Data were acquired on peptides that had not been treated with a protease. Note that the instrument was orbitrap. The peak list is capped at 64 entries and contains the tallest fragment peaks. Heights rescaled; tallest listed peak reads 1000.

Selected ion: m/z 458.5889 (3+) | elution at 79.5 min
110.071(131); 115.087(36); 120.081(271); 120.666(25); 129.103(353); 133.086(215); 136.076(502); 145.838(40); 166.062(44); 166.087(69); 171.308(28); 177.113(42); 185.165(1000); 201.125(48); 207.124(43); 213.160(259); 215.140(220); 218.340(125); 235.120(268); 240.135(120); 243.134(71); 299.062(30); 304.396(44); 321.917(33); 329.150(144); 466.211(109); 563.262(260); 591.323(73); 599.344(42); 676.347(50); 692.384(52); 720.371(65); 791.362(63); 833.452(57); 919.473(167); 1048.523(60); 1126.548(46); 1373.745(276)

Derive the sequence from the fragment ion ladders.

Given a precursor m/z of 458.5889 and a charge of 3+, the neutral mass equals 1372.745 Da.

y series, read from the C-terminus, starting from water plus a proton (19.018):
y1 166.087: +147.069 = F
y2 329.150: +163.063 = Y
y3 466.211: +137.061 = H
y4 563.262: +97.051 = P
y5 676.347: +113.085 = L/I
y6 791.362: +115.015 = D
y7 919.473: +128.111 = K
y8 1048.523: +129.050 = E
Gap from the last y ion to MH+: 325.23 = an unassigned stretch

Putting the steps together: [325.23 Da]EKDLPHYF. This is not a full sequence. L is written for L/I.

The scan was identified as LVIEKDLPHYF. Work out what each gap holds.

LVI weighs 325.237, for the gap of 325.23.
Its calculated mass is 1372.739 Da, and the precursor gives 1372.745.

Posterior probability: 0.99
Matched peaks:
166.087	y1
329.150	y2
466.211	y3
563.262	y4
676.347	y5
791.362	y6
919.473	y7
1048.523	y8
213.160	b2
185.165	a2
1373.745	parent
207.124	internal PH-CO
215.140	internal IE-CO
235.120	internal PH
243.134	internal IE
110.071	imm. H
120.081	imm. F
136.076	imm. Y